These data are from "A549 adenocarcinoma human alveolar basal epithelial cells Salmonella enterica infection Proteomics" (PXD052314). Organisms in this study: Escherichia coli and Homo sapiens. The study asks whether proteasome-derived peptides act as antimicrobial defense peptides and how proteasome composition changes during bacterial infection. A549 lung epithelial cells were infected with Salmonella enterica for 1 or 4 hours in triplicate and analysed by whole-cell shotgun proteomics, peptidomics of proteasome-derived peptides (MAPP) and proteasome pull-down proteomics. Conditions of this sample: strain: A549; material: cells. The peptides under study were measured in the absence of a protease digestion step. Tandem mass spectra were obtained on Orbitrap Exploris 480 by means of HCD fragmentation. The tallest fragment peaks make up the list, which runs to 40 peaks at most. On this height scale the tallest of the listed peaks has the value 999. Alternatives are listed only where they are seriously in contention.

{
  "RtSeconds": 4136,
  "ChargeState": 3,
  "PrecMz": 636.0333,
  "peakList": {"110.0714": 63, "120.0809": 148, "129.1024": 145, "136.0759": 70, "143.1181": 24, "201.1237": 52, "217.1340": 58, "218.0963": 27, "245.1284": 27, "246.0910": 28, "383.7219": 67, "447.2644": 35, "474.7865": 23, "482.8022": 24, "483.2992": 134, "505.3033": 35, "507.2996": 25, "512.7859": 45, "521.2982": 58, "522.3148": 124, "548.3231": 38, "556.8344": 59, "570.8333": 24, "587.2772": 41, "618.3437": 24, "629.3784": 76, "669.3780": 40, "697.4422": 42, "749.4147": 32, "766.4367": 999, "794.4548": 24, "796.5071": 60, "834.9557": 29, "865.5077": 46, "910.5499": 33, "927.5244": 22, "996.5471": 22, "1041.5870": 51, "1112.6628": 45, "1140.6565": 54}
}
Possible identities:
  DLRKLAVNMVPFPRLH (confidence 90%)
Mods: none
Molecular formula: C87H144N26O20S
Share of listed intensity explained: 73%
Bonds covered: 7 of 15
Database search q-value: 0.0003
Identified fragments: 522.31: y4, 669.38: y5 +F, 766.44: y6 +P, 383.72: y6(2+), 865.51: y7 +V, 996.55: y8 +M, 697.44: b6, 796.51: b7 +V, 910.55: b8 +N, 1041.59: b9 +M, 521.30: b9(2+), 1140.66: b10 +V, 570.83: b10(2+), 749.41: y6-NH3, 447.26: b8-NH3(2+), 512.79: b9-NH3(2+), 201.12: a2, 1112.66: a10, 217.13: int PF-CO, 218.10: int NM-CO, 245.13: int PF, 246.09: int NM, 110.07: imm H, 120.08: imm F